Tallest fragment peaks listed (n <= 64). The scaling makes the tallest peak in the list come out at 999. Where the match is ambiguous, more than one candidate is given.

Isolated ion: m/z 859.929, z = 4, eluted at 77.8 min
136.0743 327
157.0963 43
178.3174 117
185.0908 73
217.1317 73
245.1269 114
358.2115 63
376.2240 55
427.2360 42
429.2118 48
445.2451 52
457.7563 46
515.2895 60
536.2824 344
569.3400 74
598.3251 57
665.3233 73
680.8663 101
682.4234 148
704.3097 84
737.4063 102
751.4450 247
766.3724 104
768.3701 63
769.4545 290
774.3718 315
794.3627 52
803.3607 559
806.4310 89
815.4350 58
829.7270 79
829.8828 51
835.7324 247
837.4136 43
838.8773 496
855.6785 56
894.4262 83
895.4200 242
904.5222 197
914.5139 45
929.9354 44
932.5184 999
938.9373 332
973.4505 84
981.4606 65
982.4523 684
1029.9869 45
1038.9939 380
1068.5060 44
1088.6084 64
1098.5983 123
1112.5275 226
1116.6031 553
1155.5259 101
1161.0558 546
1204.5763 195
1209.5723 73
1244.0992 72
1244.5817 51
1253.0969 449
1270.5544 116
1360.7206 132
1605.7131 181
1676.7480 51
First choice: RPTTLLSYPSPFLSSLAPTHDSSSGATEPYTR
ID confidence: very strong, 99%
Modifications: none
Elemental formula: C152H234N40O51
Monoisotopic mass: 3435.6947 Da
Matched intensity: 94%
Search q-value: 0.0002
Observed mass: 3435.687 Da
Order not shown by the fragments: R1-L5, P18-T19, P29-R32
Fragment ions:
ion	m/z
immonium Y	136.07
int PS-CO	157.10
int PS	185.09
int PF-CO	217.13
int PF	245.13
int PFL	358.21
b7-H2O^2	376.22
int PSPF	429.21
int SPFL	445.25
b8-H2O^2	457.76
b9^2	515.29
y4	536.28
b5	569.34
b11-H2O^2	598.33
y5	665.32
b12^2	680.87
b6	682.42
y13^2	704.31
b13^2	737.41
b7-H2O	751.45
y6	766.37
b7	769.45
y22^3	774.37
y15^2	803.36
b15-H2O^2	815.44
y24^3	835.73
y7	837.41
y16^2	838.88
precursor-NH3^4	855.68
y8	894.43
y17^2	895.42
a8	904.52
b8-H2O	914.51
y18-H2O^2	929.94
b8	932.52
y18^2	938.94
y19-H2O^2	973.45
y9	981.46
y19^2	982.45
y20-H2O^2	1029.99
y20^2	1038.99
a10	1088.61
b10-H2O	1098.60
y21^2	1112.53
b10	1116.60
y11	1155.53
y22^2	1161.06
y23^2	1204.58
y24-H2O^2	1244.10
y24-NH3^2	1244.58
y24^2	1253.10
y12	1270.55
b12	1360.72
y15	1605.71
y16	1676.75

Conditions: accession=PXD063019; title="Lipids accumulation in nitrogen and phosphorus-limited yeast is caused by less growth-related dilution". The study's record names Yarrowia lipolytica and Rhodotorula toruloides. Experimental condition: strain: IFO0880; material: cells; method: label-free data-dependent acquisition, Orbitrap Fusion Lumos. Proteins were proteolysed with trypsin. These are HCD spectra.